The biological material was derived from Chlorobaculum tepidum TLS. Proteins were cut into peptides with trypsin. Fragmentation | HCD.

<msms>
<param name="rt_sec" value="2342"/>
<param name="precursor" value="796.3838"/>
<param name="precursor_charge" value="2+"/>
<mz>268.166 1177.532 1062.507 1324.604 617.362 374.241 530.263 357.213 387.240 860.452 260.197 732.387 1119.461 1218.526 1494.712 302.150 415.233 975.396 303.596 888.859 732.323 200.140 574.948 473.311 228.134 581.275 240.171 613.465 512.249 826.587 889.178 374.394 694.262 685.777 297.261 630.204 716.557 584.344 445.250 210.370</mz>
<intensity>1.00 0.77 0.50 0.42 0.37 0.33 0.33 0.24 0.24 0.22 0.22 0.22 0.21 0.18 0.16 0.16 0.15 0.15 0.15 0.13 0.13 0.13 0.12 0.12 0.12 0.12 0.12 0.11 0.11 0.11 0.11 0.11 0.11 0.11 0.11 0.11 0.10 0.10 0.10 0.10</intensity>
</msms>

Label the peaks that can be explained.
260.197: y2 +IK
374.241: y3 +N
473.311: y4 +V
617.362: y6 +SG
732.387: y7 +D
860.452: y8 +Q
1062.507: y10 +SD
1177.532: y11 +D
1324.604: y12 +F
1494.712: y14 +GL
268.166: b3 +PGL
415.233: b4 +F
530.263: b5 +D
732.323: b7 +SD
975.396: b9 +QD
1119.461: b11 +SG
1218.526: b12 +V
357.213: y3-NH3
512.249: b5-H2O
240.171: a3
387.240: a4
200.140: int. NI-CO
228.134: int. NI

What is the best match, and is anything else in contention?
{"PGLFDSDQDSGVNIK": "99%"}

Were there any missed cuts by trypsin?
It has none.

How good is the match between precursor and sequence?
Computed m/z 796.3836, giving +0.3 ppm error.

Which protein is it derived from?
Cell division protein FtsZ (ftsZ, Q8KGD8), residues 7 to 21.

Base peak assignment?
m/z 268.166: b3, the first 3 residues (PGL), charge 1+.